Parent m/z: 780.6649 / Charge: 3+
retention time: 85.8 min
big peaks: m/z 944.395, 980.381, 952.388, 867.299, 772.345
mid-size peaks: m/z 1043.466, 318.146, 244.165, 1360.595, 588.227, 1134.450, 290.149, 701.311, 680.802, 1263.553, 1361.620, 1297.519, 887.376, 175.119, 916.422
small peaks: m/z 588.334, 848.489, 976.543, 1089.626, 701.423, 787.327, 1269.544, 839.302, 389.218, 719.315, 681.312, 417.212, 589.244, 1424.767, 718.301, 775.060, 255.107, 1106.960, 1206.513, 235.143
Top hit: DRPVC[Methylthio]TC[Methylthio]LPGYVGDALTYC[Methylthio]R
How sure: 0.99
Chemical formula: C97H154N26O29S6; Mass error: +1.3 ppm; Explained intensity: 72%; Cleavages seen: 12 of 19; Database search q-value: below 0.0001; Protein match: Neurogenic locus Notch protein (LOC103518894, A0A3Q0JD55); Location: 314-333; Protein's organism: Diaphorina citri
Ion assignments:
- 175.119: y1
- 255.107: b2-NH3
- 318.146: int(PGY)
- 417.212: int(PGYV)
- 588.227: y4
- 680.802: y12 2+
- 701.311: y5
- 718.301: b6
- 772.345: y6
- 839.302: a7
- 867.299: b7
- 887.376: y7
- 944.395: y8
- 952.388: a8
- 980.381: b8
- 1043.466: y9
- 1134.450: b10
- 1263.553: y11
- 1297.519: b11
- 1360.595: y12
Apparently also in the isolation window: VAMQDATAQMAMLQFISSGLPK/3 at m/z 780.06, with y2 244.165, y6 588.334, y7 701.423, y8 848.489, b9 916.422, y9 976.543, y10 1089.626

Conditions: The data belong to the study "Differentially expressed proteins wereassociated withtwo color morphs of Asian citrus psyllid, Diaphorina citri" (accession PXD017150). Taxon: Diaphorina citri. The digestion used trypsin. The instrument used was Q Exactive.